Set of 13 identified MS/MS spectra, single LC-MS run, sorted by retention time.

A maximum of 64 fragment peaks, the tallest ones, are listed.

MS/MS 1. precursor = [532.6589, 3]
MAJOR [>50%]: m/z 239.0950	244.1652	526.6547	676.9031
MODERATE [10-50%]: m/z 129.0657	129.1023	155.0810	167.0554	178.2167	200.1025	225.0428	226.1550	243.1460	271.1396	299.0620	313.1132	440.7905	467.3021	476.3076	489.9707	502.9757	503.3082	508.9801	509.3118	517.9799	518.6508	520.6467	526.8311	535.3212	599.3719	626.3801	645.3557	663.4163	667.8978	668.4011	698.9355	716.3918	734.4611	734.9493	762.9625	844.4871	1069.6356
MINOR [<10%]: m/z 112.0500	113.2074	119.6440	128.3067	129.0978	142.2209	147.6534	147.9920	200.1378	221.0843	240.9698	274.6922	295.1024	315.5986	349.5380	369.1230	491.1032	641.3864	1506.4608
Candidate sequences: {"AGAAKKPKKATGAATPK": 0.99}
Source protein: Histone H1.4 (H1-4, P10412)
Protein positions: 132-148
Ions assigned:
- 129.07: b2
- 129.10: y1-H2O
- 200.10: b3
- 200.14: internal-AK
- 226.16: y2-H2O
- 243.15: a4
- 244.17: y2
- 271.14: b4
- 440.79: b9++
- 467.30: b10-H2O++
- 476.31: b10++
- 489.97: y15+++
- 508.98: y16+++
- 509.31: y16+++ isotope
- 526.65: parent-H2O+++
- 526.83: b11++
- 535.32: y11++
- 599.37: y12++
- 626.38: b14++
- 645.36: y7
- 663.42: y13++
- 667.90: b15-H2O++
- 668.40: b15-H2O++ isotope
- 676.90: b15++
- 698.94: y14++
- 716.39: y8
- 762.96: y16++
- 844.49: y9
- 1069.64: y11

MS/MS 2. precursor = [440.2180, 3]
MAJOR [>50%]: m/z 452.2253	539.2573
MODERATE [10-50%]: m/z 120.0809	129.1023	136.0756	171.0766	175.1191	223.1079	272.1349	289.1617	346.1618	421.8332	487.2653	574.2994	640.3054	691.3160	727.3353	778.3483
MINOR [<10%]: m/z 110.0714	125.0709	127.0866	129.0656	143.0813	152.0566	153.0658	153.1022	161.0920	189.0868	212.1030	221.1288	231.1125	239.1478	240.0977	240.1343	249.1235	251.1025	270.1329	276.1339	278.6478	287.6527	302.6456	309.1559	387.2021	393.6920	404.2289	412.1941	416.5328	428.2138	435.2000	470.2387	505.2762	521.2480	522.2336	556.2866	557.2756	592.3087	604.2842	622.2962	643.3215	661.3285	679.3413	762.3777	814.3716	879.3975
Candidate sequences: {"KQFTSSTSYNR": 0.99}
Source protein: Fibrinogen alpha chain (FGA, P02671)
Protein positions: 581-591
Ions assigned:
- 120.08: b2-H2O++
- 136.08: imm Y
- 161.09: internal-TS-CO
- 171.08: internal-TS-H2O
- 175.12: y1
- 189.09: internal-TS
- 221.13: internal-FT-CO
- 223.11: internal-SY-CO
- 231.11: internal-FT-H2O
- 239.15: b2-H2O
- 240.13: b2-NH3
- 249.12: internal-FT
- 251.10: internal-SY
- 270.13: y4++
- 272.13: y2-NH3
- 276.13: internal-QF
- 287.65: b5-H2O++
- 289.16: y2
- 387.20: b3-NH3
- 404.23: b3
- 435.20: y3-NH3
- 452.23: y3
- 487.27: b4-H2O
- 505.28: b4
- 521.25: y4-H2O
- 522.23: y4-NH3
- 539.26: y4
- 574.30: b5-H2O
- 592.31: b5
- 622.30: y5-H2O
- 640.31: y5
- 661.33: b6-H2O
- 679.34: b6
- 727.34: y6
- 762.38: b7-H2O
- 814.37: y7

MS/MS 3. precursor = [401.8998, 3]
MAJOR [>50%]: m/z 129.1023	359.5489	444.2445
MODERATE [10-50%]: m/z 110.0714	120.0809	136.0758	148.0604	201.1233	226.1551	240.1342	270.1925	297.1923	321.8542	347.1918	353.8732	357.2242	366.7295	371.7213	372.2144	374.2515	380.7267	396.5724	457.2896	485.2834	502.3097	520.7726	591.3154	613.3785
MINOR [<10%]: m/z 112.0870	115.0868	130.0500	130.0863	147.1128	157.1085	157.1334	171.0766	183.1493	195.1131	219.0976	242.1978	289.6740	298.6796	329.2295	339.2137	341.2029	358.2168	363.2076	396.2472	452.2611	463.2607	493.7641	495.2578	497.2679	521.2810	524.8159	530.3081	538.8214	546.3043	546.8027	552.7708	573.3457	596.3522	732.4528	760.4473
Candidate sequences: {"RLSQKFPKAE": 0.99}
Source protein: Albumin (ALB, P02769)
Protein positions: 241-250
Ions assigned:
- 112.09: imm R-NH3
- 120.08: imm F
- 130.05: y1-H2O
- 148.06: y1
- 219.10: y2
- 242.20: a2
- 270.19: b2
- 297.19: internal-PKA
- 298.68: b5-NH3++
- 329.23: a3
- 339.21: b3-H2O
- 347.19: y3
- 357.22: b3
- 371.72: b6-H2O++
- 372.21: b6-NH3++
- 380.73: b6++
- 444.24: y4
- 457.29: a4
- 485.28: b4
- 591.32: y5
- 596.35: b5-NH3
- 613.38: b5
- 732.45: a6
- 760.45: b6

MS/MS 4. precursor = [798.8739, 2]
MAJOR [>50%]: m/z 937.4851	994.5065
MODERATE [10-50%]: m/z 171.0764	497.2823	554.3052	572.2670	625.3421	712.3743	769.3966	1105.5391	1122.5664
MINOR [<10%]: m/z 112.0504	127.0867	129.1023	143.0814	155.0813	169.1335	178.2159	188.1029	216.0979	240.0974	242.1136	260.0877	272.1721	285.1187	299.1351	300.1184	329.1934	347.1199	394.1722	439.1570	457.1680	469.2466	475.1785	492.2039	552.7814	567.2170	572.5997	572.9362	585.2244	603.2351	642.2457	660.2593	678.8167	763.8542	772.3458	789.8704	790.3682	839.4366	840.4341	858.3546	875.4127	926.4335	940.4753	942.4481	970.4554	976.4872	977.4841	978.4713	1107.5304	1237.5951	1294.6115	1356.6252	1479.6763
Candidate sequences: {"QAPTNLSGPAGAGGGGGGGGG": 0.90}
Source protein: Transcription factor SOX-1 (SOX1, O00570)
Protein positions: 17-37
Ions assigned:
- 625.34: b6
- 660.26: y11
- 712.37: b7
- 769.40: b8
- 789.87: parent-H2O++
- 790.37: parent-NH3++
- 937.49: b10
- 976.49: b11-H2O
- 977.48: b11-NH3
- 994.51: b11
- 1105.54: b13-NH3
- 1122.57: b13

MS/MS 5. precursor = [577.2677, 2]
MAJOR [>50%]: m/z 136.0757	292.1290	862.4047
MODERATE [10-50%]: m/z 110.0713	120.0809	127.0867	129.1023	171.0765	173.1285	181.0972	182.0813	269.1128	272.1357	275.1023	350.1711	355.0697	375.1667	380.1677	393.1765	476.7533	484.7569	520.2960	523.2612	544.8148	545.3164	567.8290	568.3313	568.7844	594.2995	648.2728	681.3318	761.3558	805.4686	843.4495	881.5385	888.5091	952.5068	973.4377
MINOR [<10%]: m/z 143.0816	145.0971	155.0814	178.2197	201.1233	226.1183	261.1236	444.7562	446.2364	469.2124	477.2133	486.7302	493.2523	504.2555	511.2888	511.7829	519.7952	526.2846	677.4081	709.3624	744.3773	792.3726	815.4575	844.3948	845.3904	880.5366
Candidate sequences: {"YQTIGNHASY": 0.99}
Source protein: 26S proteasome non-ATPase regulatory subunit 13 (PSMD13, Q9UNM6)
Protein positions: 163-172
Ions assigned:
- 110.07: imm H
- 136.08: imm Y
- 182.08: y1
- 269.11: y2
- 275.10: b2-NH3
- 292.13: b2
- 375.17: b3-H2O
- 380.17: internal-GNHA
- 393.18: b3
- 477.21: y4
- 486.73: b9++
- 648.27: y6
- 761.36: y7
- 844.39: y8-H2O
- 845.39: y8-H2O isotope
- 862.40: y8
- 973.44: y9-NH3

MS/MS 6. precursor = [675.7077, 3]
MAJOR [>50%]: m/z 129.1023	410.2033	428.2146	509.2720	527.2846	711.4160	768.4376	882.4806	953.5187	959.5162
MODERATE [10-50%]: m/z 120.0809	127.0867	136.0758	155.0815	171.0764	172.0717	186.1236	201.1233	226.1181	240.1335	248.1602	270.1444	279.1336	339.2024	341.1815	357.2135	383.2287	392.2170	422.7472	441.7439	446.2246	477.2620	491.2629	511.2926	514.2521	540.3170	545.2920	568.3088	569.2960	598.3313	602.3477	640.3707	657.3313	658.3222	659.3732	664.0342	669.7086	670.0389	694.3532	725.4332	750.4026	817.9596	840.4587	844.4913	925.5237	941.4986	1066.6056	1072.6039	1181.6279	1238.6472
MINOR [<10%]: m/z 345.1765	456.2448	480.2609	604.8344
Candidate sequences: {"GRVVDALGNAIDGKGPIGSKT": 0.99}
Source protein: ATP synthase F(1) complex subunit alpha, mitochondrial (ATP5F1A, P25705)
Protein positions: 148-168
Ions assigned:
- 127.09: internal-GP-CO
- 155.08: internal-GP
- 172.07: internal-GN
- 186.12: internal-GK
- 248.16: y2
- 392.22: y4
- 422.75: y9++
- 441.74: b9++
- 477.26: b10++
- 480.26: y10++
- 598.33: b6
- 602.35: y6
- 659.37: y7
- 669.71: parent-H2O+++
- 670.04: parent-NH3+++
- 711.42: b7
- 768.44: b8
- 844.49: y9
- 882.48: b9
- 925.52: a10
- 941.50: y10-H2O
- 953.52: b10
- 959.52: y10
- 1066.61: b11
- 1072.60: y11
- 1181.63: b12
- 1238.65: b13

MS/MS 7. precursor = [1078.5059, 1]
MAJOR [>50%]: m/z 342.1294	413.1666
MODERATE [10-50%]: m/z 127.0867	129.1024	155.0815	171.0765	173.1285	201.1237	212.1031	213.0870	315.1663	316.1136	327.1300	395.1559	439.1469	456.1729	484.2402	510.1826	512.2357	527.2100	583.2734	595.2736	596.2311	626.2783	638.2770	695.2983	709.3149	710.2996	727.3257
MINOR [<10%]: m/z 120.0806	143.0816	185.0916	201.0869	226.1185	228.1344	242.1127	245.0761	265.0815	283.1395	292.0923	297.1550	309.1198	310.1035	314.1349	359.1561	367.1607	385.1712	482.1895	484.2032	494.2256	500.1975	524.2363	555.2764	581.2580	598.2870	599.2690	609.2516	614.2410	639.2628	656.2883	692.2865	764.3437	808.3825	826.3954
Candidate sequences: {"SINPDEAVAY": 0.99}
Ions assigned:
- 173.13: a2
- 201.12: b2
- 315.17: b3
- 638.28: b6-H2O
- 639.26: b6-NH3
- 656.29: b6
- 709.31: b7-H2O
- 710.30: b7-NH3
- 727.33: b7
- 764.34: y7
- 808.38: b8-H2O
- 826.40: b8

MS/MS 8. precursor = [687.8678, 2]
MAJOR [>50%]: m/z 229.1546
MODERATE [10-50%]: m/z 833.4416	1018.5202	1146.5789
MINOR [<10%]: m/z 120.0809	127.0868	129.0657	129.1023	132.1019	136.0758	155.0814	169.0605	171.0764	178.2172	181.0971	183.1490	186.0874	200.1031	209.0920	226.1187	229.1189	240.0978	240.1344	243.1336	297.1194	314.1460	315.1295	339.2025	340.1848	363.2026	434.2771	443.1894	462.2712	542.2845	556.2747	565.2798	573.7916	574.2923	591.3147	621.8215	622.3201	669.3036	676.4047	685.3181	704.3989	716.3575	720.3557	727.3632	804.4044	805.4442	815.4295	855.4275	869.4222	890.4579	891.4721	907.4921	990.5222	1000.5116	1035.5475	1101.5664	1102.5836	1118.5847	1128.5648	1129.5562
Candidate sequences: {"KYAVELEGQQPI": 0.99}
Source protein: Delta-1-pyrroline-5-carboxylate dehydrogenase, mitochondrial (ALDH4A1, P30038)
Protein positions: 175-186
Ions assigned:
- 132.10: y1
- 136.08: imm Y
- 186.09: internal-GQ
- 226.12: internal-QP
- 229.12: internal-VE
- 229.15: y2
- 243.13: internal-EL
- 297.12: internal-EGQ-H2O
- 314.15: internal-GQQ
- 315.13: internal-EGQ
- 339.20: y3-H2O
- 340.18: y3-NH3
- 363.20: b3
- 434.28: a4
- 443.19: internal-EGQQ
- 462.27: b4
- 565.28: b10-NH3++
- 573.79: b10++
- 574.29: b5-NH3
- 591.31: b5
- 622.32: b11++
- 676.40: a6
- 704.40: b6
- 805.44: a7
- 815.43: b7-H2O
- 833.44: b7
- 890.46: b8
- 990.52: a9
- 1000.51: b9-H2O
- 1018.52: b9
- 1118.58: a10
- 1128.56: b10-H2O
- 1129.56: b10-NH3
- 1146.58: b10

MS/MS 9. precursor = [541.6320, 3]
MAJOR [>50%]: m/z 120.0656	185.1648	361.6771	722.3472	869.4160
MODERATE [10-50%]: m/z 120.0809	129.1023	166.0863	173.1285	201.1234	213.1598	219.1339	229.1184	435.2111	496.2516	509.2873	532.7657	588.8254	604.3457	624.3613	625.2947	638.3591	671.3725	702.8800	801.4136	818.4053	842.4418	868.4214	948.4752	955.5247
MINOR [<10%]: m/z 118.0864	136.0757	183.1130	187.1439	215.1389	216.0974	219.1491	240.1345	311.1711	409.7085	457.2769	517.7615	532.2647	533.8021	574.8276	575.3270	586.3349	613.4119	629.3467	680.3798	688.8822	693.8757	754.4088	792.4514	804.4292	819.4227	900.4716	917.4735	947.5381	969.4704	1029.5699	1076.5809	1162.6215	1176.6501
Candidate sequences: {"LSQKFPKAEFVEVT": 0.99}
Source protein: Albumin (ALB, P02769)
Protein positions: 242-255
Ions assigned:
- 120.07: y1
- 120.08: imm F
- 173.13: a2
- 183.11: b2-H2O
- 201.12: b2
- 219.13: y2
- 311.17: b3-H2O
- 457.28: b4
- 586.33: b5-H2O
- 588.83: b10++
- 604.35: b5
- 638.36: b11++
- 693.88: b12-H2O++
- 702.88: b12++
- 1029.57: b9
- 1176.65: b10
Apparently also in the isolation window: VIFPEGTRY (2+, m/z 541.29): b2 213.16, y4 496.25, y5 625.29, y6 722.35, y7 869.42

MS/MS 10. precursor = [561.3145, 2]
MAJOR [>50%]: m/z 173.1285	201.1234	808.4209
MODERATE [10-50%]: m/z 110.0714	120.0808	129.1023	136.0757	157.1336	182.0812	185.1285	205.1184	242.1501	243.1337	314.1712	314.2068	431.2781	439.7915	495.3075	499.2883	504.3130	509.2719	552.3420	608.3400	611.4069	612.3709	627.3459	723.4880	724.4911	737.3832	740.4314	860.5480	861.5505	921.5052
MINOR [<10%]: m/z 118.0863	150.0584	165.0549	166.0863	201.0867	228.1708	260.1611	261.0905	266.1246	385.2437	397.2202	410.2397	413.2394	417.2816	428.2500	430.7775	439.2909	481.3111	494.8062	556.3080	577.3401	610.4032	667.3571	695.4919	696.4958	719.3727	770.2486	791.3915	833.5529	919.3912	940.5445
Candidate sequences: {"SIIAEVKAQY": 0.99}
Ions assigned:
- 136.08: imm Y
- 173.13: a2
- 182.08: y1
- 201.12: b2
- 314.17: internal-IAE
- 314.21: b3
- 385.24: b4
- 413.24: internal-IAEV
- 428.25: internal-AEVK
- 509.27: y4
- 608.34: y5
- 719.37: y6-H2O
- 737.38: y6
- 791.39: y7-NH3
- 808.42: y7
- 921.51: y8
- 940.54: b9

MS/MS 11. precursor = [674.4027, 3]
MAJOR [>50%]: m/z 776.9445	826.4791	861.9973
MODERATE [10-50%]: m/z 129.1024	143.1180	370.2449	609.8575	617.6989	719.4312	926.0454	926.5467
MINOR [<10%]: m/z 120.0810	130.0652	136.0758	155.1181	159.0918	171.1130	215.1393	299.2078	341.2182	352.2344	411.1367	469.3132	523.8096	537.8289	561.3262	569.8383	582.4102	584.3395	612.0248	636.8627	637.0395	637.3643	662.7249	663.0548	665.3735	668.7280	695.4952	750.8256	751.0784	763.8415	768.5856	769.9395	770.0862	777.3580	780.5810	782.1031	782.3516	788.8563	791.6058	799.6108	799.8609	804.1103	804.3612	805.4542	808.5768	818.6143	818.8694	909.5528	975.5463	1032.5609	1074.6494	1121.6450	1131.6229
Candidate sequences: {"GIKAVDSLVPIGRGQRELI": 0.90}
Source protein: ATP synthase F(1) complex subunit alpha, mitochondrial (ATP5F1A, P25705)
Protein positions: 192-210
Ions assigned:
- 143.12: a2
- 171.11: b2
- 299.21: b3
- 352.23: b4-H2O
- 370.24: b4
- 469.31: b5
- 561.33: y10-NH3++
- 569.84: y10++
- 584.34: b6
- 617.70: y17+++
- 668.73: parent-NH3+++
- 719.43: y13++
- 776.94: y14++
- 826.48: y15++
- 862.00: y16++
- 926.05: y17++
- 926.55: y17++ isotope
- 1121.65: y10-NH3

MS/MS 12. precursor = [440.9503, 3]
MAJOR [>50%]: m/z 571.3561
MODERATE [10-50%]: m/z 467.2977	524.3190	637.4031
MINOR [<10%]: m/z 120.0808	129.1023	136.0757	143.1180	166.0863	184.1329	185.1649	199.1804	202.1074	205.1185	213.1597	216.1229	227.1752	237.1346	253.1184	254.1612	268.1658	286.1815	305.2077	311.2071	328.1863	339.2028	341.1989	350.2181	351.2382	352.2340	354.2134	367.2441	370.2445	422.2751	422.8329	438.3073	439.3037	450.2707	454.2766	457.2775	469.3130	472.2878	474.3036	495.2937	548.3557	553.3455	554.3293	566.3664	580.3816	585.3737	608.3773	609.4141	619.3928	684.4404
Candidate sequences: {"GLKAPGIIPRISV": 0.99}
Source protein: ATP synthase F(1) complex subunit alpha, mitochondrial (ATP5F1A, P25705)
Protein positions: 173-185
Ions assigned:
- 143.12: a2
- 199.18: internal-II-CO
- 205.12: y2
- 227.18: internal-II
- 254.16: internal-PR
- 268.17: internal-PGI
- 286.18: y5++
- 339.20: internal-APGI
- 352.23: b4-H2O
- 354.21: internal-KAPG
- 367.24: internal-IPR
- 370.24: b4
- 439.30: a5
- 450.27: b5-NH3
- 454.28: internal-PRIS
- 457.28: y4-NH3
- 467.30: b5
- 474.30: y4
- 524.32: b6
- 553.35: y5-H2O
- 554.33: y5-NH3
- 571.36: y5
- 619.39: b7-H2O
- 637.40: b7
- 684.44: y6

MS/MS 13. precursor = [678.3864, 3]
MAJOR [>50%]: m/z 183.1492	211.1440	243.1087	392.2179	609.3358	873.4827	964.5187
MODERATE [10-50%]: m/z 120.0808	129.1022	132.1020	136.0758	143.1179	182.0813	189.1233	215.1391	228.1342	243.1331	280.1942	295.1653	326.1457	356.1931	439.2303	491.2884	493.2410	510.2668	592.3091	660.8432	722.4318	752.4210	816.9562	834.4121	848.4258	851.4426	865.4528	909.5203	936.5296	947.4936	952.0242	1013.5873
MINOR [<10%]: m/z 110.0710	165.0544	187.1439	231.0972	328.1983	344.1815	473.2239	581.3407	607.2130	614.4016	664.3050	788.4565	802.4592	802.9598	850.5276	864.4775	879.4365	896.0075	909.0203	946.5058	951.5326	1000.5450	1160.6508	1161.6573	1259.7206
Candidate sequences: {"LETELFYKGIRPAINVGL": 0.90}
Source protein: ATP synthase F(1) complex subunit alpha, mitochondrial (ATP5F1A, P25705)
Protein positions: 395-412
Ions assigned:
- 120.08: imm F
- 132.10: y1
- 136.08: imm Y
- 189.12: y2
- 215.14: a2
- 243.13: b2
- 344.18: b3
- 439.23: internal-FYK
- 473.22: b4
- 864.48: b15-H2O++
- 873.48: b15++
- 896.01: y16++
- 951.53: b17++
- 952.02: y17-NH3++

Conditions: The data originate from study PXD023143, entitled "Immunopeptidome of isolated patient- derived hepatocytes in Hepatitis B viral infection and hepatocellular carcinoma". Taxon: Homo sapiens. The sample: extract: HLA-I bound peptides (immunoprecipitation). The experiment did not involve protease digestion of the sample. Tandem mass spectra were obtained on Orbitrap Fusion Lumos by means of HCD fragmentation.